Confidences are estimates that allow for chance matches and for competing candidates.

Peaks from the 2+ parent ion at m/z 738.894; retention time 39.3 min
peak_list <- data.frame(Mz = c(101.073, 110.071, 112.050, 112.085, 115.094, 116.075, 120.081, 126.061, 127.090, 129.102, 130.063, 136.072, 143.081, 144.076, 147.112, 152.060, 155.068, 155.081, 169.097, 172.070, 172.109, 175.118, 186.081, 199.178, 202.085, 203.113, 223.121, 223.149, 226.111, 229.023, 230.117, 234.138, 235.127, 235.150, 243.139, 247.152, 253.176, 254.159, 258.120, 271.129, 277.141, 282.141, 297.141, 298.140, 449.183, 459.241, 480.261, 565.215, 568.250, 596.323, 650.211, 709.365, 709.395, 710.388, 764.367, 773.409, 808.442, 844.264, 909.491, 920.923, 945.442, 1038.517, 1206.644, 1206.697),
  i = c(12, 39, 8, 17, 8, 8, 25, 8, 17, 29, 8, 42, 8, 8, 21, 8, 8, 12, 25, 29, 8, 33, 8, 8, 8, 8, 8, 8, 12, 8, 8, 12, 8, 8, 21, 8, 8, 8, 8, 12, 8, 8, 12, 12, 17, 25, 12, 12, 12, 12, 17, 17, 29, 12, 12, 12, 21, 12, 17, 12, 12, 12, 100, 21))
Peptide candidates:
- GNVPAETVFQTVSK, probability 99%
Elemental formula: C65H105N17O22; Theoretical neutral mass: 1475.7620 Da; Share of listed intensity explained: 32%; Cleavages seen: 7 of 13; Source protein: HMA domain-containing protein (F8388_002567, A0A7J6FB76); Measured neutral mass: 1475.773 Da
Fragment annotation: 120.081 (imm F); 129.102 (y1-H2O); 144.076 (a2); 147.112 (y1); 172.070 (b2); 243.139 (a3); 298.140 (int PAE); 709.395 (y6); 710.388 (y13²⁺); 808.442 (y7); 909.491 (y8); 1206.644 (y11)

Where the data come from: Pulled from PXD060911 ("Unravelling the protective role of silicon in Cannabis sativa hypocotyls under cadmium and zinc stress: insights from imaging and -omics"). Species of origin: Cannabis sativa. Recorded for this sample: material: hypocotyl; treatment: cadmium + silicon. The digestion used trypsin. The mass spectrometer used was TripleTOF 6600, with CID as the fragmentation method.